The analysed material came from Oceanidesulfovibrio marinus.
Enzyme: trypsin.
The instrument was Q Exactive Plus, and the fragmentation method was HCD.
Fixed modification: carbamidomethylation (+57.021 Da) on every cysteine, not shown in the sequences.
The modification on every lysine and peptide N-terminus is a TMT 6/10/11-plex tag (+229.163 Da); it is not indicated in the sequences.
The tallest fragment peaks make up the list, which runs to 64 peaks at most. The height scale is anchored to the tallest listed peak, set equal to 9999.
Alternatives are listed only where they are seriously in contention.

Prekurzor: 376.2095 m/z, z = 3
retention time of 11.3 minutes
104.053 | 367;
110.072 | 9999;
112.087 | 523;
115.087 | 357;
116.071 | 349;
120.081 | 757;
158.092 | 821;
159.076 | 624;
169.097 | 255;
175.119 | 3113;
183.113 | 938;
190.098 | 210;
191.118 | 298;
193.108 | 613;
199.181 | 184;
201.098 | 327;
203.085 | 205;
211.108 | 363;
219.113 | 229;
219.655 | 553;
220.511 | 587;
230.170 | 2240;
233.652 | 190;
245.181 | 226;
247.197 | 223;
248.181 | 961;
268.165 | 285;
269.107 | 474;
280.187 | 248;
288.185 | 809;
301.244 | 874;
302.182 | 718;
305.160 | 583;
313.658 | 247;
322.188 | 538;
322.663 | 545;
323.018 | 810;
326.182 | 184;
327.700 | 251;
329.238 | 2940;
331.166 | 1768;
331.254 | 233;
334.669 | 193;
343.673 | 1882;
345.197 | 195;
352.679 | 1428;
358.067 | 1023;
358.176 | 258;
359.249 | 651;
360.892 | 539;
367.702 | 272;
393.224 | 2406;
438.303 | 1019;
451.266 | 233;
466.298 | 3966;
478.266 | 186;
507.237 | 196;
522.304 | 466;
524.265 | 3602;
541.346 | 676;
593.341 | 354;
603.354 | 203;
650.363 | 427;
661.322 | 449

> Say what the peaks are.
104.053	imm M
110.072	imm H
112.087	imm R-NH3
120.081	imm F
158.092	y1-NH3
175.119	y1
191.118	internal AF-CO
203.085	internal MA
219.113	internal AF
230.170	tag ion
233.652	b2²⁺
269.107	internal HM
301.244	a1
302.182	b3²⁺
305.160	y2-NH3
322.188	y2
329.238	b1
331.166	y5²⁺
367.702	b4²⁺
393.224	y3
438.303	a2
466.298	b2
507.237	y4-NH3
524.265	y4
603.354	b3
661.322	y5

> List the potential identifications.
VHHMAFR
Posterior probability: 0.99
Not ruled out: n/a

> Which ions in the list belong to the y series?
y1, y2, y3, y4 and y5.

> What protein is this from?
VOC domain-containing protein (E8L03_17185, A0ABX6NIS8), residues 280 to 286 (not unique: other genes encoding it, 1).

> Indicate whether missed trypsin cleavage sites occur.
There are none.

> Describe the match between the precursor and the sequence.
Theoretical m/z 376.2096; mass error -0.2 ppm.